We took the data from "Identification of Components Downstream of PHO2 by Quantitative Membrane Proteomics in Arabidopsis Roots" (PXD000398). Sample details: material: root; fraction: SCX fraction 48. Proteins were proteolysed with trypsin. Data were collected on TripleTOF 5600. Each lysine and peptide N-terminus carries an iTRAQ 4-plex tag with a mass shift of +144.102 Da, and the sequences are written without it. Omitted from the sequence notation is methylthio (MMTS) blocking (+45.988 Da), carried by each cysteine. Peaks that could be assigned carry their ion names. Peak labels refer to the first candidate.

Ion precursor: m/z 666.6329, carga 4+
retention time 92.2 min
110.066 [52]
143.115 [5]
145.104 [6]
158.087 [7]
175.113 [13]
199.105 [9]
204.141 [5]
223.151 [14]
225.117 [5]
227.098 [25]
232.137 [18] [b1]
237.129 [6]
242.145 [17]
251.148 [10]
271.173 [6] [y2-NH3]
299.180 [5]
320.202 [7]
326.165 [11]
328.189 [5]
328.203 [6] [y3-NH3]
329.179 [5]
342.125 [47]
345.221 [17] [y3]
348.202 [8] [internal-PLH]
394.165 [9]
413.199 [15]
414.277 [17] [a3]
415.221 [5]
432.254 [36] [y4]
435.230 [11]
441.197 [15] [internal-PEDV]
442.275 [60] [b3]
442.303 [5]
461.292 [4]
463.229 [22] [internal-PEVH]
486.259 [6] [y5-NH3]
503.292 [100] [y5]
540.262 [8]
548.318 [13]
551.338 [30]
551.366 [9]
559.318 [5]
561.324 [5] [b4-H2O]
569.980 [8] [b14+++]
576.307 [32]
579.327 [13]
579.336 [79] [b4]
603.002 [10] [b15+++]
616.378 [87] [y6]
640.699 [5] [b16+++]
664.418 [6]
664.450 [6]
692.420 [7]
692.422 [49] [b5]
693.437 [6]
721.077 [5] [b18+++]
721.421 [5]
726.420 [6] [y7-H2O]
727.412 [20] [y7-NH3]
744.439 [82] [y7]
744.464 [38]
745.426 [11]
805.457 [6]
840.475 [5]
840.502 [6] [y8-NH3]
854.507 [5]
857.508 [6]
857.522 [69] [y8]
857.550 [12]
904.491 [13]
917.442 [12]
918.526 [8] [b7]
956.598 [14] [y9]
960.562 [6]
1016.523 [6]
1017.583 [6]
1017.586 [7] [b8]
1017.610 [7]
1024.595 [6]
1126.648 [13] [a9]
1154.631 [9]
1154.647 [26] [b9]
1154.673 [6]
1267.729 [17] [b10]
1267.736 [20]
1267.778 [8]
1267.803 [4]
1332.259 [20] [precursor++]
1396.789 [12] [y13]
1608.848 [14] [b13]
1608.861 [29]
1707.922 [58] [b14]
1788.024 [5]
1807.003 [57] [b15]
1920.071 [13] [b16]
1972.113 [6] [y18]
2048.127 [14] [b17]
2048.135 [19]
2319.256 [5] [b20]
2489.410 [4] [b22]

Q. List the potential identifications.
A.
- SPLHIPEVHIPEDVVLQLASGLR, 0.99